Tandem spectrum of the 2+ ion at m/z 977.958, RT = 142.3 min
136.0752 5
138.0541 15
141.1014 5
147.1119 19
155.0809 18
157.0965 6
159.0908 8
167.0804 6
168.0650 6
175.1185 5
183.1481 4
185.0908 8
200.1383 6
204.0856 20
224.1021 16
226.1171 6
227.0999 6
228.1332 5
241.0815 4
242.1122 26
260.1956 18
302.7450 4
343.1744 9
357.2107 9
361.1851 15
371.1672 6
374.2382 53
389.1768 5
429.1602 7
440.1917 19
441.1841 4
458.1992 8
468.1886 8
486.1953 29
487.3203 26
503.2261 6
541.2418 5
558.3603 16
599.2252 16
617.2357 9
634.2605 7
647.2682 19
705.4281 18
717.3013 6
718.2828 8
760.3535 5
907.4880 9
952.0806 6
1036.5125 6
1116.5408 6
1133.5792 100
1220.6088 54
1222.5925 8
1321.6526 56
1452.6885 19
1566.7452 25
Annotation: 147.1119 [y1]; 260.1956 [y2]; 374.2382 [y3]; 487.3203 [y4]; 558.3603 [y5]; 705.4281 [y6]; 907.4880 [y8]; 1036.5125 [y9]; 1133.5792 [y10]; 1220.6088 [y11]; 1321.6526 [y12]; 1452.6885 [y13]; 1566.7452 [y14]; 155.0809 [b2]; 242.1122 [b3]; 389.1768 [b4]; 503.2261 [b5]; 634.2605 [b6]; 357.2107 [y3-NH3]; 1116.5408 [y10-NH3]; 224.1021 [b3-H2O]; 371.1672 [b4-H2O]; 486.1953 [b5-NH3]; 617.2357 [b6-NH3]; 717.3013 [b7-H2O]; 718.2828 [b7-NH3]; 361.1851 [a4]; 157.0965 [int(PS-CO)]; 167.0804 [int(PS-H2O)]; 185.0908 [int(PS)]; 200.1383 [int(IN-CO)]; 227.0999 [int(PE)]; 228.1332 [int(IN)]; 429.1602 [int(PESD)]; 647.2682 [int(PESDFA)]
What it could be:
#1 GPSFNMTSPESDFAINLK: fairly confident
Modified residues: none
Elemental formula: C86H131N21O29S
Monoisotopic mass: 1953.9142 Da
Share of listed intensity explained: 79%
Protein's organism: Macaca mulatta
Observed mass: 1953.901 Da
Stretches of unproven order: G1-P2, S11-D12

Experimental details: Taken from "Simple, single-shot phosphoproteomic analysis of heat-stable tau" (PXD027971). Species in the dataset: Macaca mulatta and Rattus norvegicus. Experimental condition: material: dorsolateral prefrontal cortex; time: 28.6 years of age; age group: aged; extract: heat-stable fraction, total lysate (unenriched). Enzymatic digestion was performed using trypsin. Analysis was carried out on Q Exactive.